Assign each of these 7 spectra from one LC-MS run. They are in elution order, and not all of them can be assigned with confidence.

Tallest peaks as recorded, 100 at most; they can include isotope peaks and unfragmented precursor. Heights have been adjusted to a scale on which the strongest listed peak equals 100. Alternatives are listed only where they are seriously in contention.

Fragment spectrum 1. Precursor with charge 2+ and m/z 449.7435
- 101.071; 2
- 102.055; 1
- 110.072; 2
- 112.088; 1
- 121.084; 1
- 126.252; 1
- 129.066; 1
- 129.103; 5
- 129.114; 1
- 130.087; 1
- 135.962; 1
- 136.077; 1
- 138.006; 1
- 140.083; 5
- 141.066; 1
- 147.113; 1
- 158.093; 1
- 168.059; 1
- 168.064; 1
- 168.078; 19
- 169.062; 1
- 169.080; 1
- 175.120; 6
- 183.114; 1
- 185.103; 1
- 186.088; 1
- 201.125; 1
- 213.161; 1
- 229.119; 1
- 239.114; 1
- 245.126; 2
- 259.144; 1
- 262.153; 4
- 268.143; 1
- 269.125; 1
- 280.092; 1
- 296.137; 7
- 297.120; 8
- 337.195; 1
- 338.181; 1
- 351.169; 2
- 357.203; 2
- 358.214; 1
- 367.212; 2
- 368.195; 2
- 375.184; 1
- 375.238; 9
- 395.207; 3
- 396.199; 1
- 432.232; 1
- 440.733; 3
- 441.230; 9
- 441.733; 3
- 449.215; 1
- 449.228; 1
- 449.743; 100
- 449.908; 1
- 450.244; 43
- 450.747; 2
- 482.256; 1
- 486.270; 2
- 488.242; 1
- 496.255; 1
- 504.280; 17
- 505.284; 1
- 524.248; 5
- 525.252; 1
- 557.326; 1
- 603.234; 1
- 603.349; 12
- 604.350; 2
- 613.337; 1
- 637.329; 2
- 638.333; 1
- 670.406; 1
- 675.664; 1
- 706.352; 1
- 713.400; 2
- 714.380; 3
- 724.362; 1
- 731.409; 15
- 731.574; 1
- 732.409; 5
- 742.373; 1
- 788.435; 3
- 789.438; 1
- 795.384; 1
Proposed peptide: no reliable match

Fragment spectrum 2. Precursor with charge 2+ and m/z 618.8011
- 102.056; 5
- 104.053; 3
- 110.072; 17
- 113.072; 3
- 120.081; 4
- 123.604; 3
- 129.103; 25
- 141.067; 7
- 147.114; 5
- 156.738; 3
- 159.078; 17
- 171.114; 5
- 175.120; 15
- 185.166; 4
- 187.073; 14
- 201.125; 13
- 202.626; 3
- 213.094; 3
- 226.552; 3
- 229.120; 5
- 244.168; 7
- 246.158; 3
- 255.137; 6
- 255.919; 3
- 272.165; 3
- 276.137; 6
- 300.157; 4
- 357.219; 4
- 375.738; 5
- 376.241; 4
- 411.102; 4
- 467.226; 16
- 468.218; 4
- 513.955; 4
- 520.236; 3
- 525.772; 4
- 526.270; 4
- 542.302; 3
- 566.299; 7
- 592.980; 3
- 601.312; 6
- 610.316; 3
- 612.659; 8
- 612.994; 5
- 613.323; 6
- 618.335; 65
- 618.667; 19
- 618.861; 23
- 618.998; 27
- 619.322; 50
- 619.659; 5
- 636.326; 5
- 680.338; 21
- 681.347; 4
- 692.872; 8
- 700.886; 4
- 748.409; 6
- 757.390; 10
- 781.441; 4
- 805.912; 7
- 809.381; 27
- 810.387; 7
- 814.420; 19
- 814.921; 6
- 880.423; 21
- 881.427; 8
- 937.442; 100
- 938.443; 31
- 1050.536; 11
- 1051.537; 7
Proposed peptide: no peptide assigned

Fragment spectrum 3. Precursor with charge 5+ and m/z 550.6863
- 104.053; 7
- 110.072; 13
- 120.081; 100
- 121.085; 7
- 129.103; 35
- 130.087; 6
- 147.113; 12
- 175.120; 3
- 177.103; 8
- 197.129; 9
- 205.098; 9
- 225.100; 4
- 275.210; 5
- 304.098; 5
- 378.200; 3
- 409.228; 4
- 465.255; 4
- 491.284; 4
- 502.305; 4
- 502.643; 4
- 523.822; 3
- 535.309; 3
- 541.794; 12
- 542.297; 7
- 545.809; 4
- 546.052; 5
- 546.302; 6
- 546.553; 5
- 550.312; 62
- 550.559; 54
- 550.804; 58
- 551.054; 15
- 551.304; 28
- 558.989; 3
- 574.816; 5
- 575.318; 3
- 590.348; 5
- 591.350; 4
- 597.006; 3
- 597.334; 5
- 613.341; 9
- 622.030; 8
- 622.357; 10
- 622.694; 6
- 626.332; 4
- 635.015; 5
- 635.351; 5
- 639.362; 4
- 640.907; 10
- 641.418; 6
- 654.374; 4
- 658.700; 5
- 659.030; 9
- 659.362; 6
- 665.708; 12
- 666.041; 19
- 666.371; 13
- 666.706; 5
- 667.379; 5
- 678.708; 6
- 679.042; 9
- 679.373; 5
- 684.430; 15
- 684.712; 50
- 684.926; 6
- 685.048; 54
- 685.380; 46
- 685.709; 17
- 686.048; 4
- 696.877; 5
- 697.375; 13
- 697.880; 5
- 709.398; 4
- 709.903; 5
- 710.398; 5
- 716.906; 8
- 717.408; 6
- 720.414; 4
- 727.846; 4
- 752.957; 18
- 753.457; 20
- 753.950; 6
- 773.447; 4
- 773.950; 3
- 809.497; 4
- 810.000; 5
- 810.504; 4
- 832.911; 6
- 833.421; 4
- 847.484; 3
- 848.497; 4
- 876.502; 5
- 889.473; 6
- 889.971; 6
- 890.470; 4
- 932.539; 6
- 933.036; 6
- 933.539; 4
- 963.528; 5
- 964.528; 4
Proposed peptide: no confident match

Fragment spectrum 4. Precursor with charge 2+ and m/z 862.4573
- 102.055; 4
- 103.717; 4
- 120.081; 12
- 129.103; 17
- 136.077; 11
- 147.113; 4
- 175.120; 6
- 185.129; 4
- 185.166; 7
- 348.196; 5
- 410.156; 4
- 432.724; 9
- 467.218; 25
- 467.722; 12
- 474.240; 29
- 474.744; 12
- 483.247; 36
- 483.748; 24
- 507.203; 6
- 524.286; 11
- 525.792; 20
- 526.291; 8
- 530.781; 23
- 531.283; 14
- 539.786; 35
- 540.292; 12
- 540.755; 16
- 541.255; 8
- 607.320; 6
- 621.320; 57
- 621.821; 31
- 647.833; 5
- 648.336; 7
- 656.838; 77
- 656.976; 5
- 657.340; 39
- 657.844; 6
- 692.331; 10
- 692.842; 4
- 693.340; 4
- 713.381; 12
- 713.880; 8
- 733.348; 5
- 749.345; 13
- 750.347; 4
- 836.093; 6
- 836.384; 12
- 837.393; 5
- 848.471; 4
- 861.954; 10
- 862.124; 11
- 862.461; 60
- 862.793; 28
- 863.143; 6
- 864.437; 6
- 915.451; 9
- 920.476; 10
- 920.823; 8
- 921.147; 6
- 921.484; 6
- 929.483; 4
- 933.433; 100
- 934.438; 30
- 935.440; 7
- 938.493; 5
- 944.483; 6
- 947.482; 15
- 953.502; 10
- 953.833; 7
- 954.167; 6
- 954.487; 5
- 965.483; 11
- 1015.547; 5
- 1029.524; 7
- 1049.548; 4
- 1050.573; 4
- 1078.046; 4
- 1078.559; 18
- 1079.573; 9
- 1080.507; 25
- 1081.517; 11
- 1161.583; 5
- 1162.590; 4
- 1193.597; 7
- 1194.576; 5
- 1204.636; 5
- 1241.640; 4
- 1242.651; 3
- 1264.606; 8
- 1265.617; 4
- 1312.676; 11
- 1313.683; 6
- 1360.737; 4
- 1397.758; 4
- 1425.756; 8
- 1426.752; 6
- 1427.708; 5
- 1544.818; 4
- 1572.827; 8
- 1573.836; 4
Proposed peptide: not identified

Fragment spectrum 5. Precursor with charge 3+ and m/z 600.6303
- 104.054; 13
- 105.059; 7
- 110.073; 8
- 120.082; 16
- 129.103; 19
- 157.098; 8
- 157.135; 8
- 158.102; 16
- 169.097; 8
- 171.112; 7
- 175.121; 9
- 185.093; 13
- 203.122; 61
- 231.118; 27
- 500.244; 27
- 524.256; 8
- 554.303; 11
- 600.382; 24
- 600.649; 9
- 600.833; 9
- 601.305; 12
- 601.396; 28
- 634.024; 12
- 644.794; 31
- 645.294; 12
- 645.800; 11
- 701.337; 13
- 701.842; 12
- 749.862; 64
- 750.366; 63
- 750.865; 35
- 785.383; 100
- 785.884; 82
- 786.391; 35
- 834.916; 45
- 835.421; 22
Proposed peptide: not identified

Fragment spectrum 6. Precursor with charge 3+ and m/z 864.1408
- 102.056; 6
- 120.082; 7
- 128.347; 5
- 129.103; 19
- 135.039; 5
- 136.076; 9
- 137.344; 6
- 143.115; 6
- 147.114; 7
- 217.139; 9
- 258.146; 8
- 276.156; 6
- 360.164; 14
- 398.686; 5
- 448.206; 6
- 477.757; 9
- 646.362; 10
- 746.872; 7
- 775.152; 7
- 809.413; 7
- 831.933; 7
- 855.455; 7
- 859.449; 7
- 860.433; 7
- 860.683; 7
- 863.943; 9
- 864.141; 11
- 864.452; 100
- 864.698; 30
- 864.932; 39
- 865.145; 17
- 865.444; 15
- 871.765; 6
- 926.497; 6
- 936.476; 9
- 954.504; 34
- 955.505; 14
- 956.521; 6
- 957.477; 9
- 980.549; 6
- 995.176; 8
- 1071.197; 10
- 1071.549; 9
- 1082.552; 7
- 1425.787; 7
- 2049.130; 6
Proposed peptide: no confident match

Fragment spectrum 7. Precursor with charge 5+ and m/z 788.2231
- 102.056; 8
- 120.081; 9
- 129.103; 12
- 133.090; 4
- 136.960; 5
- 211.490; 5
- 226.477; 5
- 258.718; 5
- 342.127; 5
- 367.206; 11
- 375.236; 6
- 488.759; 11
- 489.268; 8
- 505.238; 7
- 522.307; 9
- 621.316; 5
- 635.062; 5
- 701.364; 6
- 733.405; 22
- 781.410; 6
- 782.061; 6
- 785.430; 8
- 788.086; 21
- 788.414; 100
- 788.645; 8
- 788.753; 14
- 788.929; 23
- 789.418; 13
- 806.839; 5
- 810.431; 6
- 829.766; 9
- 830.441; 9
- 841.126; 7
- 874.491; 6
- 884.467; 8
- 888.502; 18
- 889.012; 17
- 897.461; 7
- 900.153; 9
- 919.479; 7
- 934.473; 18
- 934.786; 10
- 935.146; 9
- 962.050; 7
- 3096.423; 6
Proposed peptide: not identified

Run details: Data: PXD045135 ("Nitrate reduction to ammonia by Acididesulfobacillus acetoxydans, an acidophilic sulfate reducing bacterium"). The sample analysed here came from Acididesulfobacillus acetoxydans. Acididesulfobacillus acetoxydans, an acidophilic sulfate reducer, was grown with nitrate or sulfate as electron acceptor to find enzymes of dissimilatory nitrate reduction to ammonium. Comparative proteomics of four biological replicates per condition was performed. The sample: strain: DSM 29876; material: cells; medium: anoxic basal medium with glycerol and yeast extract; time: mid-exponential phase; treatment: sulfate as electron acceptor (20 mM sulfate). The digesting enzyme was trypsin. How were the spectra acquired? On Orbitrap Exploris 480, using HCD.